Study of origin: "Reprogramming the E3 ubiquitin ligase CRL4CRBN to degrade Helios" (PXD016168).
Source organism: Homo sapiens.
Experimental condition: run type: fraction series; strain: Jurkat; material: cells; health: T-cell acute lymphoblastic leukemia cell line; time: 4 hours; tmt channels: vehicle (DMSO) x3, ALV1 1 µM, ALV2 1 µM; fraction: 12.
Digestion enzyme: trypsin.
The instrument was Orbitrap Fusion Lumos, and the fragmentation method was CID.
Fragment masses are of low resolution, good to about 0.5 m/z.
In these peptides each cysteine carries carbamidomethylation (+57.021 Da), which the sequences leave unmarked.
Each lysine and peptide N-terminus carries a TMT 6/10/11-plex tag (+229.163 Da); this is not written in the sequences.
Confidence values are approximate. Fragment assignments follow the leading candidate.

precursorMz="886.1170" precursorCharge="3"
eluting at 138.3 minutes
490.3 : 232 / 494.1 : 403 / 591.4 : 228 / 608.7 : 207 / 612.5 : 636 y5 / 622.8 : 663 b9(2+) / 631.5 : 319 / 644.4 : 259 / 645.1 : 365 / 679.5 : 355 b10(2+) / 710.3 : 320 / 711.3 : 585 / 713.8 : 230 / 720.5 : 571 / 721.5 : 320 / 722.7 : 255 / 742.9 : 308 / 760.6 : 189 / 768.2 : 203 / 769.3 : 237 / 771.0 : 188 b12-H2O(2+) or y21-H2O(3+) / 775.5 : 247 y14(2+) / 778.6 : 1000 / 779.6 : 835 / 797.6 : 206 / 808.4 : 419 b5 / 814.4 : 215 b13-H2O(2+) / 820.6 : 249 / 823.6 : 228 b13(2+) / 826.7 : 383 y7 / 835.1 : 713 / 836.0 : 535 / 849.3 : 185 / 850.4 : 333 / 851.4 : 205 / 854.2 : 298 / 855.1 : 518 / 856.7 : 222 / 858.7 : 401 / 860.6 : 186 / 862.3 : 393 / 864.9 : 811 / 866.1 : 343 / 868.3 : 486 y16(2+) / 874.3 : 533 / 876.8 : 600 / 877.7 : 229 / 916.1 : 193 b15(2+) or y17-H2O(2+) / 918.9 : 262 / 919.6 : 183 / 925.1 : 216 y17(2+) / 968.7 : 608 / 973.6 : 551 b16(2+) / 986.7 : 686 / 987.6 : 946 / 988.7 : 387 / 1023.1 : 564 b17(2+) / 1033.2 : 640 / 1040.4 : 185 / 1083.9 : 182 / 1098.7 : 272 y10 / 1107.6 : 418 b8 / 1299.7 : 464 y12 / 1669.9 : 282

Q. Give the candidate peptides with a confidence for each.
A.
1. VFGCDLGEHLSNSGQDVPQVLR (near certain)

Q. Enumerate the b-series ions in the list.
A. b5, b8, b9, b10, b13, b16 and b17.

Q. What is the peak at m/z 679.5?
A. Ion b10(2+) is the peak at m/z 679.5: the first 10 residues (VFGCDLGEHL), charge 2+.